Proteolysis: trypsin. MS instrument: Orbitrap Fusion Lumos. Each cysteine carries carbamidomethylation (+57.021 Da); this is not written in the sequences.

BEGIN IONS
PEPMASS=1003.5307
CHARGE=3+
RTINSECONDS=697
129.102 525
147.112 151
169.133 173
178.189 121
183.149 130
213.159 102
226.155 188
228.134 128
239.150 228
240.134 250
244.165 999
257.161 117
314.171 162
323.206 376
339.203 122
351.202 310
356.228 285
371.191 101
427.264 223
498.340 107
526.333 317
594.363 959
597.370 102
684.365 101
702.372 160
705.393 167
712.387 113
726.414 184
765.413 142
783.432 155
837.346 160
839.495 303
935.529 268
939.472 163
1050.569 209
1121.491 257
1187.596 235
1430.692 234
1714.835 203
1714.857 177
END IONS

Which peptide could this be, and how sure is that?
KQVAVAELLENVGQVNEHDGGVQPGPVPK (very strong)

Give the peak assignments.
129.102: y1-H2O, 147.112: y1, 226.155: y2-H2O, 228.134: QV internal, 239.150: b2-H2O, 240.134: b2-NH3, 244.165: y2, 257.161: b2, 314.171: AEL internal, 339.203: b3-NH3, 351.202: PGPV internal, 356.228: b3, 371.191: AVAE internal, 427.264: b4, 498.340: a5, 526.333: b5, 594.363: y6, 597.370: b6, 705.393: y7-NH3, 726.414: b7, 839.495: b8, 935.529: y10, 1430.692: y14, 1714.857: y17

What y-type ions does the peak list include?
y1, y2, y6, y10, y14 and y17.

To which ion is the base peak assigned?
m/z 244.165 represents y2, namely the last 2 residues (PK), charge 1+.